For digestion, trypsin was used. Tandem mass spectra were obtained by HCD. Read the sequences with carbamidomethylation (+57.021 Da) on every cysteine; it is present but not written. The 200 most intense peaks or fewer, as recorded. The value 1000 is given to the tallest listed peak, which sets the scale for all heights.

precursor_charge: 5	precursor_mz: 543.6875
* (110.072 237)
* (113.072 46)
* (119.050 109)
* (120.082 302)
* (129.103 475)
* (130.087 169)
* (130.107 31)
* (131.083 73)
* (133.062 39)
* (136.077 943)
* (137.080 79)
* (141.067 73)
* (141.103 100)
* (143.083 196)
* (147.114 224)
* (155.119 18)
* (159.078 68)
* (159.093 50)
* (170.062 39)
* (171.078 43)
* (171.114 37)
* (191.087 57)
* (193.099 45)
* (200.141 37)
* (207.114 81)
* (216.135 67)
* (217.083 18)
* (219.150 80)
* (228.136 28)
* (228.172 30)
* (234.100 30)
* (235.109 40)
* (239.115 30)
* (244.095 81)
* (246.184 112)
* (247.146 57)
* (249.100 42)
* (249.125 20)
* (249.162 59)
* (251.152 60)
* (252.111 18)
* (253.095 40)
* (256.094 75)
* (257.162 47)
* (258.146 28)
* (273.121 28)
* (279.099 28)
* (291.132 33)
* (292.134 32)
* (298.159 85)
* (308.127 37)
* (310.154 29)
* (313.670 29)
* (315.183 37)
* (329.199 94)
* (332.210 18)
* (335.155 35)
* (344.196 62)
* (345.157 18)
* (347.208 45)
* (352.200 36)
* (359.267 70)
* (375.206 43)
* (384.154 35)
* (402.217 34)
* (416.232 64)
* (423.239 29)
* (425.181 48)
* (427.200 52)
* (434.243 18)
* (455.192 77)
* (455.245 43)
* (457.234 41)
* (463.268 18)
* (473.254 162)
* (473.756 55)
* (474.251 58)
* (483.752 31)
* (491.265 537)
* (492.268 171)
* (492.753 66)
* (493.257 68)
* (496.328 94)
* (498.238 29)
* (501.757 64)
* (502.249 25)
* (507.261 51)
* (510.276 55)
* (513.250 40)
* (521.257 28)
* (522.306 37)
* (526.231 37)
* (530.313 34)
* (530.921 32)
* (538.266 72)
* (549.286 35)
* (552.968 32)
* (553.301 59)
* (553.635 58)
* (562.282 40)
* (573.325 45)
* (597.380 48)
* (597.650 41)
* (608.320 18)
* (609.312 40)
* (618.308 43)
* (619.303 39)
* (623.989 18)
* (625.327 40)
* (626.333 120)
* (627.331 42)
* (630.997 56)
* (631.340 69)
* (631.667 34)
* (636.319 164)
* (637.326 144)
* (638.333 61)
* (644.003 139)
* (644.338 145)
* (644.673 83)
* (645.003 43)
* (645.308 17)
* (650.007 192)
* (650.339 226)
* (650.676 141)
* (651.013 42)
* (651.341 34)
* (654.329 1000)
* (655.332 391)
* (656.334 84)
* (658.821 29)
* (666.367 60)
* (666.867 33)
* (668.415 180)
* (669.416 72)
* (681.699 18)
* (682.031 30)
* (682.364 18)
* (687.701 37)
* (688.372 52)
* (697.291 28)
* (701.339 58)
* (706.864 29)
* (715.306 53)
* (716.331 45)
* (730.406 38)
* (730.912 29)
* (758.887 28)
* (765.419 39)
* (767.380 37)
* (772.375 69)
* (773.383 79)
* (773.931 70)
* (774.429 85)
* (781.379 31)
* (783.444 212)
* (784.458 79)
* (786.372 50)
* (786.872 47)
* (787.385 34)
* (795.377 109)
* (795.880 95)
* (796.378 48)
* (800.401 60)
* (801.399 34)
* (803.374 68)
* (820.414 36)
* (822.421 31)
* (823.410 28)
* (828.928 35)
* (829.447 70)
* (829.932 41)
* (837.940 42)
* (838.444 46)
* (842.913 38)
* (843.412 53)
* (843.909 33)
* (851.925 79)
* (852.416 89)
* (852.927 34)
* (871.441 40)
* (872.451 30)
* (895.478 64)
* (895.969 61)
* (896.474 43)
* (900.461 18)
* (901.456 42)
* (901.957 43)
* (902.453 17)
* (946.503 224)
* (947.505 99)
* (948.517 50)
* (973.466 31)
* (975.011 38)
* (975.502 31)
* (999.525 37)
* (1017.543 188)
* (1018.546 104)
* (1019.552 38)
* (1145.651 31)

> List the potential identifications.
KAFSGYLGTDQSKWKAYDATHLVK (99%)

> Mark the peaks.
- b6, 654.329
- Y immonium, 136.077
- b5, 491.265
- y1-H2O, 129.103
- b6 M+1, 655.332
- F immonium, 120.082
- H immonium, 110.072
- y17+++ M+1, 650.339
- y1, 147.114
- y8, 946.503
- y7, 783.444
- y17+++, 650.007
- y9, 1017.543
- y6, 668.415
- b5 M+1, 492.268
- y1-NH3, 130.087
- b6-H2O, 636.319
- b5-H2O, 473.254
- y17+++ M+2, 650.676
- a6, 626.333
- y2, 246.184
- y9 M+1, 1018.546
- y8 M+1, 947.505
- y4, 496.328
- b3-H2O, 329.199
- y13++ M+1, 774.429
- b6 M+2, 656.334
- int(DQ), 244.095
- int(FS-CO), 207.114
- Y immonium M+1, 137.080
- int(GT-CO), 131.083
- int(GT-H2O), 141.067
- y6 M+1, 669.416
- y13++, 773.931
- y14-NH3++, 829.447
- y3, 359.267
- int(GT), 159.078
- int(SK), 216.135
- b4-H2O, 416.232
- y15++, 895.478
- int(QSK), 344.196
- int(HL), 251.152
- y11++, 666.367
- y16+++, 630.997
- W immonium, 159.093
- y5, 597.380
- int(DATH), 425.181
- b3, 347.208
- y10++, 573.325
- b7-H2O++, 375.206
- a6 M+1, 627.331
- y17+++ M+3, 651.013
- int(FS), 235.109
- b12-H2O++, 619.303
- y7-H2O, 765.419
- y9 M+2, 1019.552
- y12++, 730.406
- int(LG), 171.114
- int(KW), 315.183
- y18+++, 687.701
- int(SGY), 308.127
- y9-H2O, 999.525
- b2, 200.141
- int(THL), 352.200
- int(WKAY), 549.286
- int(SKW), 402.217
- int(SKWK), 530.313
- y11++ M+1, 666.867
- int(FSG), 292.134
- y10, 1145.651
- y1-H2O M+1, 130.107
- y2-H2O, 228.172
- int(TH), 239.115
- int(ATHL), 423.239
- int(ATH), 310.154
- y12++ M+1, 730.912
- int(YD), 279.099
- int(TD), 217.083
- a5, 463.268
- b4, 434.243

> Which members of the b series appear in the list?
b2, b3, b4, b5 and b6.